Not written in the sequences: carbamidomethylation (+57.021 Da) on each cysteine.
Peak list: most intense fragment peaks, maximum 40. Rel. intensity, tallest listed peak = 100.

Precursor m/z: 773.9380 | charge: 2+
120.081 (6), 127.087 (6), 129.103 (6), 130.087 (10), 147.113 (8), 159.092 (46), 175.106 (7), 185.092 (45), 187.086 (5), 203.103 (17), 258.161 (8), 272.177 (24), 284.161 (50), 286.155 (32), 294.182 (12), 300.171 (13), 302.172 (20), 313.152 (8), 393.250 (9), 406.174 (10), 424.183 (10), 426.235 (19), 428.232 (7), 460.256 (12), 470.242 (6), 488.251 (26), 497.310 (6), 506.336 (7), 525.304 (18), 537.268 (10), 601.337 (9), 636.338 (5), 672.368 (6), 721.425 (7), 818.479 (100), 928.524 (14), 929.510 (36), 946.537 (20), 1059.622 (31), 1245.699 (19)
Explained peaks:
  120.081 imm. F
  129.103 y1-H2O
  130.087 y1-NH3
  147.113 y1
  159.092 imm. W
  175.106 a2
  185.092 b2-H2O
  203.103 b2
  258.161 VW-CO internal
  272.177 WI-CO internal
  284.161 b3-H2O
  286.155 VW internal
  294.182 y2
  300.171 WI internal
  302.172 b3
  313.152 PGSA internal
  393.250 y3
  426.235 PGSAL internal
  428.232 WIQ internal
  460.256 a4
  470.242 b4-H2O
  488.251 b4
  506.336 y4
  525.304 PGSALV internal
  601.337 b5
  721.425 y7
  818.479 y8
  928.524 y9-H2O
  929.510 y9-NH3
  946.537 y9
  1059.622 y10
  1245.699 y11
Interpretation: TTVWIQPGSALVFK (confident, 99%)
Chemical formula: C74H115N17O19 | Calculated monoisotopic mass: 1545.8555 Da | Cleavages seen: 10 of 13 | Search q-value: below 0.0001

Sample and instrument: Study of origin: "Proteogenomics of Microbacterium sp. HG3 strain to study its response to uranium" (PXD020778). The sample analysed here came from Microbacterium sp. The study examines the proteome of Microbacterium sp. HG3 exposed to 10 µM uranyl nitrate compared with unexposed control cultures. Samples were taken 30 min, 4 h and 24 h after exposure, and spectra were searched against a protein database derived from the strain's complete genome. Sample conditions: strain: HG3. The peptides result from digestion with trypsin. The data come from Q Exactive HF.